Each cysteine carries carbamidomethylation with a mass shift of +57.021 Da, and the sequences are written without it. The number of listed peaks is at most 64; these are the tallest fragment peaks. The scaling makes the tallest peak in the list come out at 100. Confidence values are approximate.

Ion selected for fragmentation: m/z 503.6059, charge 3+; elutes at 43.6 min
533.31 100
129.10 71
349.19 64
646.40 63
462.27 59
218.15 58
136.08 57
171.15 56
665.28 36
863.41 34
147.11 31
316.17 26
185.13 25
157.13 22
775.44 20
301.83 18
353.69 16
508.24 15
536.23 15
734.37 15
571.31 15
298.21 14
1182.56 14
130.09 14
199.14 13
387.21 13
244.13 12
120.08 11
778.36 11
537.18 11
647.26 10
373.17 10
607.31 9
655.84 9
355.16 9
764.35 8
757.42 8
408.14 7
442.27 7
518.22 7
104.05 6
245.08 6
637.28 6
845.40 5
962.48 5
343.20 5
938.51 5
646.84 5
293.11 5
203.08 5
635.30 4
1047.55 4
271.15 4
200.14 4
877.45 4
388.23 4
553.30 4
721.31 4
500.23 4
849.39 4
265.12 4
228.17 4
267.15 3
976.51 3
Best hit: VVKDEYELAIMAK
P(correct): 0.99
Modified residues: none
Formula: C68H113N15O21S
Theoretical neutral mass: 1507.7956 Da
Precursor mass error: +0.2 ppm
Matched intensity: 82%
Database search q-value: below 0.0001
Protein's organism: Sordaria macrospora
Neutral mass: 1507.796 Da
Residues whose order the peaks leave open: none
Peak labels: imm M = 104.05, y1-H2O+ = 129.10, y1-NH3+ = 130.09, imm Y = 136.08, y1+ = 147.11, LA-CO internal = 157.13, a2+ = 171.15, LA internal = 185.13, b2+ = 199.14, y2-H2O+ = 200.14, MA internal = 203.08, y2+ = 218.15, VK internal = 228.17, KD internal = 244.13, DE internal = 245.08, EY-CO internal = 265.12, EY internal = 293.11, LAI internal = 298.21, AIM internal = 316.17, VKD internal = 343.20, y3+ = 349.19, KDE-H2O internal = 355.16, KDE internal = 373.17, AIMA internal = 387.21, DEY internal = 408.14, b4+ = 442.27, y4+ = 462.27, y5+ = 533.31, KDEY internal = 536.23, DEYE internal = 537.18, b5-H2O+ = 553.30, b5+ = 571.31, y6+ = 646.40, y11++ = 655.84, b6+ = 734.37, y7-H2O+ = 757.42, y7+ = 775.44, b7-H2O+ = 845.40, b7+ = 863.41, y10+ = 1182.56

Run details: Sample organism: Sordaria macrospora. Sample conditions: strain: R19027 (wild type); genotype: wild type; genome: PRJNA391581; material: mycelium; time: 7 days; medium: BMM liquid medium; method: trypsin digestion, pH 8. The proteins underwent trypsin digestion.